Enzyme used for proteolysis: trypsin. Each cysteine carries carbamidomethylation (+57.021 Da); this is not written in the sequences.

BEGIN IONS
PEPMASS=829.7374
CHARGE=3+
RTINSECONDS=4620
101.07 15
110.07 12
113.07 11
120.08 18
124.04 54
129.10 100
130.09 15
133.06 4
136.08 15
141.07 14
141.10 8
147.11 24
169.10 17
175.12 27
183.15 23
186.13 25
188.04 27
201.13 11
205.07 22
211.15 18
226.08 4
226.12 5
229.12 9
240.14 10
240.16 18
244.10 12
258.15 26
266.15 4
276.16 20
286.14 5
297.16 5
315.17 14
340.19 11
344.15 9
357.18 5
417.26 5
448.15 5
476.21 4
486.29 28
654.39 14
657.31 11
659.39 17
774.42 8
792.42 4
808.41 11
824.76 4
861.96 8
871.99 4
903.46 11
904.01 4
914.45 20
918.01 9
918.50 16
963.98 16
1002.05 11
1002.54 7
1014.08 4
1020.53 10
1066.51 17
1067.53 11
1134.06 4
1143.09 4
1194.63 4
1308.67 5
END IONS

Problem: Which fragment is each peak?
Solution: 101.07 = imm Q, 120.08 = imm F, 136.08 = imm Y, 141.07 = b2-CH4SO, 175.12 = y1, 205.07 = b2, 344.15 = internal VED, 357.18 = internal QDL, 417.26 = y3, 448.15 = b4, 659.39 = y5, 774.42 = y6, 792.42 = y12++, 808.41 = precursor-CH4SO+++, 903.46 = y7, 914.45 = y14++, 963.98 = y15++, 1020.53 = y16++, 1066.51 = y8, 1194.63 = y9, 1308.67 = y10

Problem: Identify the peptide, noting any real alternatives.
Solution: GM[+15.9949]QDLVEDFKNKYEDEINKR - confident